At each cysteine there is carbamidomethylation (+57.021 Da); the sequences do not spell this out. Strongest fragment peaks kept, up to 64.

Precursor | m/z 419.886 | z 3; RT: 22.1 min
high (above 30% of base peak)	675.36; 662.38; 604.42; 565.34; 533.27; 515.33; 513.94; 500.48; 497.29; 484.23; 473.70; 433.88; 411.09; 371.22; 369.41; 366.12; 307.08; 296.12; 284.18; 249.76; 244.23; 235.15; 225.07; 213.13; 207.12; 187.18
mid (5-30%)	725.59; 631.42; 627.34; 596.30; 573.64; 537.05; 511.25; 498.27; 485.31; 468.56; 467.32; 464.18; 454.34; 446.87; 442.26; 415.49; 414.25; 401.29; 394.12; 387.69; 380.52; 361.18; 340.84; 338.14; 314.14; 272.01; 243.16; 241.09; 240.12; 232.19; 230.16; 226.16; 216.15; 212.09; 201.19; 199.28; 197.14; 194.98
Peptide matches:
#1 LVASQPETAGER, probability 99%
Formula: C52H88N16O20 | Calculated mass: 1256.6361 Da | Backbone bonds with an ion: 6 of 11 | Source protein: UPF3 regulator of nonsense transcripts homolog A (Yeast) (Upf3a, Q3ULJ3) | Taxon: Mus musculus | Order not fixed by the main ion series: L1-V2, Q5-P6, T8-A9, G10-R12
Interpreted peaks:
- y3, 361.18
- y5, 533.27
- y6, 662.38
- b2, 213.13
- b3, 284.18
- b4, 371.22
- b6, 596.30

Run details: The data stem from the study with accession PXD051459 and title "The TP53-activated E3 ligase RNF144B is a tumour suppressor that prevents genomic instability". Sample species: Mus musculus. The sample: material: oncogene-expressing (E1A, HRas G12V) mouse embryonic fibroblasts; genotype: control shRNA (Renilla); medium: DMEM with 10% FBS. Cleaved with trypsin. Setup: Orbitrap Eclipse, HCD. MS2 resolution: low (0.5 m/z tolerance).